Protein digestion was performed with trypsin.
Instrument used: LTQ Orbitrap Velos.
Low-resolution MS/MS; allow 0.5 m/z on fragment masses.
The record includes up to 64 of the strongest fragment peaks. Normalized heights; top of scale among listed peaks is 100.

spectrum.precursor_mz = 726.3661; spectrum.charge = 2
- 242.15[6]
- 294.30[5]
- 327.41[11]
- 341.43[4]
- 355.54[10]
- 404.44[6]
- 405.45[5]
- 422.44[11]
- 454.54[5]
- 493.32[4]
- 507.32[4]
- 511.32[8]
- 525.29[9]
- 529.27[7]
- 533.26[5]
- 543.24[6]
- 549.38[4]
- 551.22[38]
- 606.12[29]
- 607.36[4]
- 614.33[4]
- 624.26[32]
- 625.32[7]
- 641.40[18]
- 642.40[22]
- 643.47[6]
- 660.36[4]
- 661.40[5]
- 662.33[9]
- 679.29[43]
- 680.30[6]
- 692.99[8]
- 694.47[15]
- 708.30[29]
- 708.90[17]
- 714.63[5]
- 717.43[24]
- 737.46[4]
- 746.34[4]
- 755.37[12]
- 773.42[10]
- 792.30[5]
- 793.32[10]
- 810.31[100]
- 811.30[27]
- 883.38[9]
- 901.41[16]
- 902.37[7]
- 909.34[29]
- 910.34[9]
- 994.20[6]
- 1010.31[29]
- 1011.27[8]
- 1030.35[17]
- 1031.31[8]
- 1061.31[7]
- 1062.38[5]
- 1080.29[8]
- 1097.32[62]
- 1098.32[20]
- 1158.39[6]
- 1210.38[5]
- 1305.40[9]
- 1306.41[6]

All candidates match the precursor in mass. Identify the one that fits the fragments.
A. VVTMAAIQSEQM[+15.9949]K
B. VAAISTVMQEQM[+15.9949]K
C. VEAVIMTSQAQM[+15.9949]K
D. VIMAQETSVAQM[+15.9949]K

Candidate B. A count of matched b and y ions gives 8 for A, 22 for B, 9 for C and 10 for D.

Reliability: high, 99%
Identified fragments: 242.15 b3, 525.29 b6-H2O, 533.26 y4-H2O, 543.24 b6, 549.38 y9^2, 551.22 y4, 614.33 a7, 624.26 b7-H2O, 625.32 b7-H2O iso1, 641.40 y11^2, 642.40 b7, 643.47 b7 iso1, 662.33 y5-NH3, 679.29 y5, 680.30 y5 iso1, 717.43 p-H2O^2, 755.37 b8-H2O, 773.42 b8, 792.30 y6-H2O, 793.32 y6-NH3, 810.31 y6, 811.30 y6 iso1, 883.38 b9-H2O, 901.41 b9, 902.37 b9 iso1, 909.34 y7, 910.34 y7 iso1, 1010.31 y8, 1011.27 y8 iso1, 1030.35 b10, 1031.31 b10 iso1, 1097.32 y9, 1098.32 y9 iso1